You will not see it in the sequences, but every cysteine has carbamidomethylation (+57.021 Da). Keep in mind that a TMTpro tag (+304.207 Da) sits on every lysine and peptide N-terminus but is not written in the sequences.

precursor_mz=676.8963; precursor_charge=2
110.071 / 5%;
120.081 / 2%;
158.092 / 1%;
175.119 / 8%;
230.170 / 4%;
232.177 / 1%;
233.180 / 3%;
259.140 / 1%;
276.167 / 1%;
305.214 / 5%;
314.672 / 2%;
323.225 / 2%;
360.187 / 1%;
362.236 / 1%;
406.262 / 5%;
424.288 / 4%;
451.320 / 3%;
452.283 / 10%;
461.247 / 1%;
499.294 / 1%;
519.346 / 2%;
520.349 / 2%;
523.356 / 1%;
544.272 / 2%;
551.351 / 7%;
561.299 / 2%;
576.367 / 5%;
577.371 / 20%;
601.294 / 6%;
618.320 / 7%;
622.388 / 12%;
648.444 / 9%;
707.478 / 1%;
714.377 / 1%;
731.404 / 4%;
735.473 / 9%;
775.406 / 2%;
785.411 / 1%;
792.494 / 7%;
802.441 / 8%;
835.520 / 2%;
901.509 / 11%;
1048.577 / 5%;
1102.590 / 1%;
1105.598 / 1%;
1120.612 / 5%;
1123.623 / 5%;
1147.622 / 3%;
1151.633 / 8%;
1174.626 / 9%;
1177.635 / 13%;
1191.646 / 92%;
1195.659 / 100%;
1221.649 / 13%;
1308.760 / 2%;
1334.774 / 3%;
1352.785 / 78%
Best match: FVAIGPSTTR
Estimated probability: 0.99
Modifications: only the fixed ones
Molecular formula: C55[13C]7H102N14[15N]2O17
Intensity explained: 37%
Bond coverage: 7 of 9
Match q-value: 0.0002
Peak identities: 120.081 -> immonium F; 158.092 -> y1-NH3; 175.119 -> y1; 259.140 -> y2-NH3; 276.167 -> y2; 305.214 -> tag ion; 360.187 -> y3-NH3; 424.288 -> a1; 452.283 -> b1; 523.356 -> a2; 544.272 -> y5-NH3; 551.351 -> b2; 561.299 -> y5; 601.294 -> y6-NH3; 618.320 -> y6; 622.388 -> b3; 707.478 -> a4; 714.377 -> y7-NH3; 731.404 -> y7; 735.473 -> b4; 785.411 -> y8-NH3; 792.494 -> b5; 802.441 -> y8; 901.509 -> y9; 1352.785 -> parent

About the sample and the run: Sample organism: Rattus norvegicus. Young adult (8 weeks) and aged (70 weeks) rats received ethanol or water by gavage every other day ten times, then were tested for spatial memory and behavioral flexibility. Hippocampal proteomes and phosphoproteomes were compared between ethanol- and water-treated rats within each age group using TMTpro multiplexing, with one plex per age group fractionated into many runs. Sample details: material: hippocampus; time: aged (70 weeks old at start); tmt mix: ethanol gavage and water gavage rats; fraction: 16. Digestion enzyme: trypsin. Acquisition instrument: Q Exactive HF.